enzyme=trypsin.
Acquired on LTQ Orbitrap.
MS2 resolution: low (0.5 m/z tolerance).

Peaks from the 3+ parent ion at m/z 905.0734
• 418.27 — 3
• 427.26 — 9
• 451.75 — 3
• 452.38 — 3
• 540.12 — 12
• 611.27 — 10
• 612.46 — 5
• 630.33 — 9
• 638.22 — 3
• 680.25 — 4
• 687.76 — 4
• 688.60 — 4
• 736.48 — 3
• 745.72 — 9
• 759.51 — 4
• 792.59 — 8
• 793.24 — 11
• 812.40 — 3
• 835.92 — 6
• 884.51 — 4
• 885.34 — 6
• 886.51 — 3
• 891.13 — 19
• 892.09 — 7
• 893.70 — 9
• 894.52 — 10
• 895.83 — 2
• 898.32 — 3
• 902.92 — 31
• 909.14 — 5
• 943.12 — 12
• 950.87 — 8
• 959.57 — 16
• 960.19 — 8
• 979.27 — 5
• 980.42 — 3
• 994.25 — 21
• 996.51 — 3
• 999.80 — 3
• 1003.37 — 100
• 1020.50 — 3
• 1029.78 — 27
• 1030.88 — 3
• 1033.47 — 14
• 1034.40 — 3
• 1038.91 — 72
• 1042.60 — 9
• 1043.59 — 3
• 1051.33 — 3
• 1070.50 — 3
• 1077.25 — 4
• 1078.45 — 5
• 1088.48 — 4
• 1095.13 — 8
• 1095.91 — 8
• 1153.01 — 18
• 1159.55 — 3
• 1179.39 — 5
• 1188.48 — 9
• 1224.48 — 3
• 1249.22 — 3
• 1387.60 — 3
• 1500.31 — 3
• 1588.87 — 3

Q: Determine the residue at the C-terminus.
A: K, lysine.

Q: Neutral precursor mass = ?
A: 2712.198 Da, which is the difference m/z − 1.00728 multiplied by 3.

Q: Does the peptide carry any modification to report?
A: Yes, modified as follows: acetylation on the N-terminus and phosphorylation on S1.

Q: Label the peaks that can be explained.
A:
ion	m/z
y_4	418.27
b_4-H3PO4	427.26
b_6-H3PO4	611.27
y_6	630.33
b_5	638.22
y_15 2+	745.72
y_24 3+	792.59
y_18 2+ or y_9	902.92
y_19-H2O 2+	950.87
y_19 2+	959.57
b_9	996.51
y_20 2+	1003.37
y_21-H2O 2+	1029.78
y_21 2+	1038.91
y_23 2+	1153.01
y_24 2+	1188.48

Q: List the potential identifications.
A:
* [Acetyl]-S[Phospho]EADLASLSVEDSQASVGSKPDAEAK (confidence 95%)

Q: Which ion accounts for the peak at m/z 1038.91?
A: Identity of m/z 1038.91: y_21 2+ - the last 21 residues (ASLSVEDSQASVGSKPDAEAK), charge 2+.